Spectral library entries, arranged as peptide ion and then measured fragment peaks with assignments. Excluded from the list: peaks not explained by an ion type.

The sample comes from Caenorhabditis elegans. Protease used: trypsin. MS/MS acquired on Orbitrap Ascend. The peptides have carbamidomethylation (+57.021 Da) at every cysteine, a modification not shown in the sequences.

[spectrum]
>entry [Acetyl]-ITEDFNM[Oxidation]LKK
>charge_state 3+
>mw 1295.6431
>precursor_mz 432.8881
102.055[3.14] (Imm-E)
120.081[29.57] (Imm-F)
128.107[100.00] (a1)
129.102[23.07] (y1-H2O)
130.086[11.56] (y1-NH3)
147.113[17.21] (y1)
203.103[22.09] (internal TE-CO)
213.087[2.32] (internal TE-H2O)
227.066[2.58] (internal ED-H2O)
229.155[13.31] (a2)
231.097[12.57] (internal TE)
239.139[12.46] (b2-H2O)
242.186[3.57] (internal LK)
245.077[3.04] (internal ED)
257.149[10.59] (b2)
262.086[2.85] (internal NM[Oxidation])
262.118[2.18] (internal FN)
275.208[8.22] (y2)
346.124[8.28] (internal TED)
366.723[4.07] (y6-CH4SO++)
368.181[2.70] (b3-H2O)
388.292[6.60] (y3)
398.723[11.71] (y6++)
411.555[6.03] (precursor-CH4SO+++)
424.236[2.96] (y7-CH4SO++)
427.215[2.26] (precursor-NH3+++)
456.237[8.59] (y7++)
471.329[5.98] (y4-CH4SO)
488.759[5.03] (y8-CH4SO++)
501.219[16.43] (b4)
511.753[14.79] (y8-H2O++)
520.758[16.93] (y8++)
535.328[8.16] (y4)
539.282[13.07] (y9-CH4SO++)
562.278[2.46] (y9-H2O++)
562.772[3.70] (y9-NH3++)
571.281[32.98] (y9++)
585.372[5.41] (y5-CH4SO)
632.343[4.28] (y5-NH3)
649.370[10.10] (y5)
732.441[4.86] (y6-CH4SO)
796.438[8.62] (y6)
847.467[13.73] (y7-CH4SO)
894.442[2.30] (y7-NH3)
911.465[20.32] (y7)
How sure: highly likely, 90%